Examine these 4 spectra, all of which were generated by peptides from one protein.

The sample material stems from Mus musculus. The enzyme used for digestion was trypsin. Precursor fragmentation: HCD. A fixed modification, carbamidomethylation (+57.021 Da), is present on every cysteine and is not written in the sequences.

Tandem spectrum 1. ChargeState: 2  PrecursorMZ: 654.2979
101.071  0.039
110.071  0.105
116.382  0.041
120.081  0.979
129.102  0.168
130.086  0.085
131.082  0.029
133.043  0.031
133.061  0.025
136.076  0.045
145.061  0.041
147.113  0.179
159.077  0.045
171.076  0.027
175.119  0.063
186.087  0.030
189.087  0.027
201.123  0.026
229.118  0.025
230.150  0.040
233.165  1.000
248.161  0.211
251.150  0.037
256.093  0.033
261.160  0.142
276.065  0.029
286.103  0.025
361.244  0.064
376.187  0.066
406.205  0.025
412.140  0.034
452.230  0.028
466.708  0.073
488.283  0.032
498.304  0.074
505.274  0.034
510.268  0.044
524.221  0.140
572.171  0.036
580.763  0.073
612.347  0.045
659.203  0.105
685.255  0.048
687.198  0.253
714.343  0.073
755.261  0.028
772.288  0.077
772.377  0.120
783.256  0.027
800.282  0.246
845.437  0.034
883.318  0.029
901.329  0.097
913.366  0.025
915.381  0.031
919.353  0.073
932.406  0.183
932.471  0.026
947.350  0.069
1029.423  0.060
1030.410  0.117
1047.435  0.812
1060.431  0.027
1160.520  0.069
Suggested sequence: FIDCCNHITK
Estimated confidence: very strong, 99%
Close rivals: none close
Peak labels:
- 147.113: y1 +K
- 248.161: y2 +T
- 361.244: y3 +I
- 498.304: y4 +H
- 612.347: y5 +N
- 772.377: y6 +C
- 932.406: y7 +C
- 466.708: y7++
- 1047.435: y8 +D
- 524.221: y8++
- 1160.520: y9 +I
- 580.763: y9++
- 261.160: b2 +FI
- 376.187: b3 +D
- 947.350: b7
- 1060.431: b8 +I
- 129.102: y1-H2O
- 130.086: y1-NH3
- 230.150: y2-H2O
- 915.381: y7-NH3
- 1029.423: y8-H2O
- 1030.410: y8-NH3
- 233.165: a2
- 919.353: a7
- 201.123: int(ID-CO)
- 229.118: int(ID)
- 251.150: int(HI)
- 276.065: int(DC)
- 412.140: int(CNH)
- 572.171: int(CCNH)
- 110.071: H immonium
- 120.081: F immonium
- 133.043: C(cam) immonium

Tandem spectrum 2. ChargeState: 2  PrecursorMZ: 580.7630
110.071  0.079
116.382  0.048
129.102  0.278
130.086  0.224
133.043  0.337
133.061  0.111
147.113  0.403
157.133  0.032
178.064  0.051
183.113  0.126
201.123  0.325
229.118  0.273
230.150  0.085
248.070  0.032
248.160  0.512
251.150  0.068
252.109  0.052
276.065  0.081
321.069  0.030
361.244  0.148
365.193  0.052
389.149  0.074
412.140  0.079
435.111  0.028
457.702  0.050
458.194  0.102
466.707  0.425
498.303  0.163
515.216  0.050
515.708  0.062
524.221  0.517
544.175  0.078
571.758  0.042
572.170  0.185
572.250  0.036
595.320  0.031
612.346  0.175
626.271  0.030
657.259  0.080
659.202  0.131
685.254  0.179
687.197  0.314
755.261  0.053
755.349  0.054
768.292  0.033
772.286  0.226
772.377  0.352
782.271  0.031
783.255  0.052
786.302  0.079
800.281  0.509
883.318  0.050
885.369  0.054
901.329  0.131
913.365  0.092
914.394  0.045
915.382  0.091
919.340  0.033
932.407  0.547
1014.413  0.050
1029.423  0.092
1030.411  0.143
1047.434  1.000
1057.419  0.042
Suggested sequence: IDCCNHITK
Estimated confidence: very strong, 99%
Close rivals: none close
Peak labels:
- 147.113: y1 +K
- 248.160: y2 +T
- 361.244: y3 +I
- 498.303: y4 +H
- 612.346: y5 +N
- 772.377: y6 +C
- 932.407: y7 +C
- 466.707: y7++
- 1047.434: y8 +D
- 524.221: y8++
- 229.118: b2 +ID
- 389.149: b3 +C
- 800.281: b6 +CNH
- 913.365: b7 +I
- 1014.413: b8 +T
- 129.102: y1-H2O
- 130.086: y1-NH3
- 230.150: y2-H2O
- 595.320: y5-NH3
- 755.349: y6-NH3
- 914.394: y7-H2O
- 915.382: y7-NH3
- 457.702: y7-H2O++
- 458.194: y7-NH3++
- 1029.423: y8-H2O
- 1030.411: y8-NH3
- 515.216: y8-H2O++
- 515.708: y8-NH3++
- 782.271: b6-H2O
- 783.255: b6-NH3
- 201.123: a2
- 772.286: a6
- 885.369: a7
- 571.758: precursor-H2O++
- 572.250: precursor-NH3++
- 248.070: int(DC-CO)
- 251.150: int(HI)
- 252.109: int(NH)
- 276.065: int(DC)
- 321.069: int(CC)
- 365.193: int(NHI)
- 412.140: int(CNH)
- 435.111: int(CCN)
- 572.170: int(CCNH)
- 110.071: H immonium
- 133.043: C(cam) immonium

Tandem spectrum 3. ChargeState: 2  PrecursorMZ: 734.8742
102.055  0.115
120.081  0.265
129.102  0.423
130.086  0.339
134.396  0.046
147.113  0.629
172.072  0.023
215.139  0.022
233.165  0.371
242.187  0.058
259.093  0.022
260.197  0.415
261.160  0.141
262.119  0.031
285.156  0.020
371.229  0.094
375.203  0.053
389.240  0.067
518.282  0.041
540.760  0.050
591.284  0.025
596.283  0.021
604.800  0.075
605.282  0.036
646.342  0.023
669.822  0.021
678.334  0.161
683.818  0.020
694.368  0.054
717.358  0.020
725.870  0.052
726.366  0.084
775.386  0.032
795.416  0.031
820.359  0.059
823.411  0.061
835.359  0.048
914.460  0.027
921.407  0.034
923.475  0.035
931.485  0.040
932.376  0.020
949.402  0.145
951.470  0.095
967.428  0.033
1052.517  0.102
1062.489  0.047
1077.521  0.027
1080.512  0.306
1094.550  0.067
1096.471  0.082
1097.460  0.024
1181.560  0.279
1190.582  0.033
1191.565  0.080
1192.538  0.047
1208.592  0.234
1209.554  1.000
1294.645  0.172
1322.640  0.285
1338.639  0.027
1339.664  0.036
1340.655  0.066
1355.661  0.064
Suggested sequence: LFNYREQEELK
Estimated confidence: very strong, 99%
Close rivals: none close
Peak labels:
- 147.113: y1 +K
- 260.197: y2 +L
- 389.240: y3 +E
- 518.282: y4 +E
- 646.342: y5 +Q
- 775.386: y6 +E
- 931.485: y7 +R
- 1094.550: y8 +Y
- 1208.592: y9 +N
- 604.800: y9++
- 1355.661: y10 +F
- 678.334: y10++
- 261.160: b2 +LF
- 375.203: b3 +N
- 694.368: b5 +YR
- 823.411: b6 +E
- 951.470: b7 +Q
- 1080.512: b8 +E
- 540.760: b8++
- 1209.554: b9 +E
- 605.282: b9++
- 1322.640: b10 +L
- 129.102: y1-H2O
- 130.086: y1-NH3
- 242.187: y2-H2O
- 371.229: y3-H2O
- 914.460: y7-NH3
- 1077.521: y8-NH3
- 1190.582: y9-H2O
- 1338.639: y10-NH3
- 669.822: y10-NH3++
- 1192.538: b9-NH3
- 233.165: a2
- 795.416: a6
- 923.475: a7
- 1052.517: a8
- 1181.560: a9
- 1294.645: a10
- 725.870: precursor-H2O++
- 726.366: precursor-NH3++
- 259.093: int(EE)
- 262.119: int(FN)
- 102.055: E immonium
- 120.081: F immonium

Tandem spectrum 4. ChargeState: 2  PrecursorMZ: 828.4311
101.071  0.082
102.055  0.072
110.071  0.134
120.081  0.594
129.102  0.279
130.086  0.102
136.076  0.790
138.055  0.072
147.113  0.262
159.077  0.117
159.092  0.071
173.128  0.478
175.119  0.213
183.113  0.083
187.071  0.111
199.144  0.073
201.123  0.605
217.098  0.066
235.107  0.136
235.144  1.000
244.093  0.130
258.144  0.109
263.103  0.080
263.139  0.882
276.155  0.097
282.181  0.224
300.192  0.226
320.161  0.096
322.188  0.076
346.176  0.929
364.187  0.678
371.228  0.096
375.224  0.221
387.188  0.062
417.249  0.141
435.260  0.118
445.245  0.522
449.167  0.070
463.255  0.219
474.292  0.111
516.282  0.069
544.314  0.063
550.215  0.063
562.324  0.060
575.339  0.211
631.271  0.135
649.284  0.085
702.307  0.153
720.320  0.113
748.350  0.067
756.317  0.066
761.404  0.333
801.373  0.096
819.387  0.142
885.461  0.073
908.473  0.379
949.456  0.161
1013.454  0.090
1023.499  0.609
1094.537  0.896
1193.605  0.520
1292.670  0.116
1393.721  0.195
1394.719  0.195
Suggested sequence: YVTVVAN[Deamidated]FGETVVEK
Estimated confidence: very strong, 99%
Close rivals: none close
Peak labels:
- 147.113: y1 +K
- 276.155: y2 +E
- 375.224: y3 +V
- 474.292: y4 +V
- 575.339: y5 +T
- 761.404: y7 +GE
- 908.473: y8 +F
- 1023.499: y9 +N[Deamidated]
- 1094.537: y10 +A
- 1193.605: y11 +V
- 1292.670: y12 +V
- 1393.721: y13 +T
- 263.139: b2 +YV
- 364.187: b3 +T
- 463.255: b4 +V
- 562.324: b5 +V
- 129.102: y1-H2O
- 130.086: y1-NH3
- 258.144: y2-H2O
- 346.176: b3-H2O
- 445.245: b4-H2O
- 544.314: b5-H2O
- 235.144: a2
- 435.260: a4
- 159.077: int(AN[Deamidated]-CO)
- 173.128: int(VT-CO)
- 183.113: int(VT-H2O)
- 187.071: int(AN[Deamidated])
- 199.144: int(VV)
- 201.123: int(VT)
- 235.107: int(N[Deamidated]F-CO)
- 263.103: int(N[Deamidated]F)
- 282.181: int(VTV-H2O)
- 300.192: int(VTV)
- 371.228: int(TVVA)
- 387.188: int(GETV)
- 449.167: int(N[Deamidated]FGE)
- 102.055: E immonium
- 120.081: F immonium
- 136.076: Y immonium
- 1394.719: y13 M+1

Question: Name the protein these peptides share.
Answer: Complement C3 (C3, P01027).